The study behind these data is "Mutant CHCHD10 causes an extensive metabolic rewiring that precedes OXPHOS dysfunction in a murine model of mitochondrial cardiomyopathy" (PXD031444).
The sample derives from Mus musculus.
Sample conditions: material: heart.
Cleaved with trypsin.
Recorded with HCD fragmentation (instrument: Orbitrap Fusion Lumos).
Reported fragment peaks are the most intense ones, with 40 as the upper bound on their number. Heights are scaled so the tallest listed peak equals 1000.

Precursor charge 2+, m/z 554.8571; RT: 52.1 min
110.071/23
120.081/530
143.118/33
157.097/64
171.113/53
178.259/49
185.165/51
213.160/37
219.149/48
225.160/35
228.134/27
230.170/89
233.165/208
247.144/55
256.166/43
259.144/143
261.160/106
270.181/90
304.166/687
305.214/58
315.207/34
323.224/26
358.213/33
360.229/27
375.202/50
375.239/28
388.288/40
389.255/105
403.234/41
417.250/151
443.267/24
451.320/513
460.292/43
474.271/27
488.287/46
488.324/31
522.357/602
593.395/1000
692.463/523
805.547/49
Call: GVFIVAAK[TMTpro], 0.99
Explained intensity: 84%
Bond coverage: 6 of 7
Protein: 3-ketoacyl-CoA thiolase, mitochondrial (Acaa2, Q8BWT1)
Residues: 6-13
Protein's organism: Mus musculus
Precursor neutral mass: 1107.700 Da
Order taken from the database: G1-V2
Peak assignments:
451.320,y1 +K[TMTpro]
522.357,y2 +A
593.395,y3 +A
692.463,y4 +V
805.547,y5 +I
157.097,b2 +GV
304.166,b3 +F
417.250,b4 +I
389.255,a4
143.118,internal VA-CO
171.113,internal VA
185.165,internal IV-CO
213.160,internal IV
219.149,internal VF-CO
233.165,internal FI-CO
247.144,internal VF
261.160,internal FI
360.229,internal VFI
120.081,imm. F
305.214,cleaved tag